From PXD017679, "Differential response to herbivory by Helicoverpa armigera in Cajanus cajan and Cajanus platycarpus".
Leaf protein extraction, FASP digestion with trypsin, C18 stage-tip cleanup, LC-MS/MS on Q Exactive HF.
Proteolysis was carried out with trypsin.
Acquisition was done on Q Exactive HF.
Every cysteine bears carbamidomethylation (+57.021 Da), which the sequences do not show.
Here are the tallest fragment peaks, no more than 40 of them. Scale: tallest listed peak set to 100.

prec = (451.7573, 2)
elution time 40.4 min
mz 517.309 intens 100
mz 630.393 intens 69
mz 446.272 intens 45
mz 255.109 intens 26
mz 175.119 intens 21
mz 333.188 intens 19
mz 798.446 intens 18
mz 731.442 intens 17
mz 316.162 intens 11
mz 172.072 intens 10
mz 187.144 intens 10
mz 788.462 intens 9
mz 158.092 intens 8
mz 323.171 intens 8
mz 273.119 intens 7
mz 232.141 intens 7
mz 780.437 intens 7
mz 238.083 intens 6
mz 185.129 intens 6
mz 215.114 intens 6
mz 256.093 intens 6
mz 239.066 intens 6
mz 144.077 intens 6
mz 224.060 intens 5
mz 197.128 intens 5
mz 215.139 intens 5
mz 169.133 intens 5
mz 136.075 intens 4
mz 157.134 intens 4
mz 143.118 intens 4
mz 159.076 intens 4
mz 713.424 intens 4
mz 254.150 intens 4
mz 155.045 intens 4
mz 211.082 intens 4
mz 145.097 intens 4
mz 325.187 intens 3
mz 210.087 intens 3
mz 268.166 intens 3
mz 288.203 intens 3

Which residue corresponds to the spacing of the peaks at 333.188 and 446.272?
For a gap of 113.084, the match is leucine or isoleucine (L/I), with residue mass 113.084.

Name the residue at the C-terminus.
R, arginine.

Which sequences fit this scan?
NGTLALTGR
Match probability: 0.99

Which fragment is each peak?
y1 175.119; y2 232.141; y3 333.188; y4 446.272; y5 517.309; y6 630.393; y7 731.442; y8 788.462; b2 172.072; b3 273.119; y1-NH3 158.092; y2-NH3 215.114; y3-NH3 316.162; y7-H2O 713.424; b2-NH3 155.045; b3-H2O 255.109; b3-NH3 256.093; a2 144.077; internal LA-CO 157.134; internal GT 159.076; internal LA 185.129; internal TL-CO 187.144; internal TL-H2O 197.128; internal TL 215.139

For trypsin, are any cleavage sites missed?
None.